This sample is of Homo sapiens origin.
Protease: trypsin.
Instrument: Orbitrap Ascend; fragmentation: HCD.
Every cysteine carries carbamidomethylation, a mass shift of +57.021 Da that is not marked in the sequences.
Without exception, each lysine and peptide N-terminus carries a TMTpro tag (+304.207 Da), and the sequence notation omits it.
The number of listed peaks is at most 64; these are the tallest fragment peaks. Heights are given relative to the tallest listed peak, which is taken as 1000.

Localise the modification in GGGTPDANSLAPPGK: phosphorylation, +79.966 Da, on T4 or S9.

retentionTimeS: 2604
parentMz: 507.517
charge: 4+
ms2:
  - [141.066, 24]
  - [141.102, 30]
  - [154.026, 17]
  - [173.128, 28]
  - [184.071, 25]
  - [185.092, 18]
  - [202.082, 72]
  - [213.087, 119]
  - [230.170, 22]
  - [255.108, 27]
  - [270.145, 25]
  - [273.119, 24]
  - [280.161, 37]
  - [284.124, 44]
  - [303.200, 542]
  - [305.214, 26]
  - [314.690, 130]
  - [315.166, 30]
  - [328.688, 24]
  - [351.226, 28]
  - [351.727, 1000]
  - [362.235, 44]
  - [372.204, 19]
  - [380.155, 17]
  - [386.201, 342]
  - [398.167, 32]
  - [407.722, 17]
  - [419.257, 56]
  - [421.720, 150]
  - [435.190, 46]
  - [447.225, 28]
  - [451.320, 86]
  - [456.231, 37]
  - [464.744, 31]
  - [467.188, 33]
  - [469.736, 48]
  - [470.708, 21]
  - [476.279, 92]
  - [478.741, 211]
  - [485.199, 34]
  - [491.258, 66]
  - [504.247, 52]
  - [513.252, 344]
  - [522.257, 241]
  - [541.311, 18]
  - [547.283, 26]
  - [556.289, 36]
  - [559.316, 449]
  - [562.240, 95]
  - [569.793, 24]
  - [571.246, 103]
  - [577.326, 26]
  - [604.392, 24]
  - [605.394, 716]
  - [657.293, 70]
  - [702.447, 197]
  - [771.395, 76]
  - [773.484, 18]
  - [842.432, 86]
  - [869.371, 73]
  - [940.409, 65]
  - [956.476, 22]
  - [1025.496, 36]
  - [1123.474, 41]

The answer is T4, corresponding to GGGT[Phospho]PDANSLAPPGK. For b4 at 657.293, b6 at 869.371 and b7 at 940.409, T4 gives a match and placement on S9 gives none.

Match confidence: 0.99
Peak labels: y1 at 451.320, y3 at 605.394, y3++ at 303.200, y4 at 702.447, y4++ at 351.727, y5 at 773.484, b1 at 362.235, b2 at 419.257, b3 at 476.279, b4 at 657.293, b6 at 869.371, b7 at 940.409, b4-H3PO4 at 559.316, b6-H3PO4 at 771.395, b7-H3PO4 at 842.432, b8-H3PO4 at 956.476, b9-H2O at 1123.474, int NS-H2O at 184.071, int PD-CO at 185.092, int NS at 202.082, int PD at 213.087, int ANS-H2O at 255.108, int ANS at 273.119, int PDA at 284.124, int NSL at 315.166, int ANSL at 386.201, int PDAN at 398.167, int PDANS at 485.199, whole tag at 305.214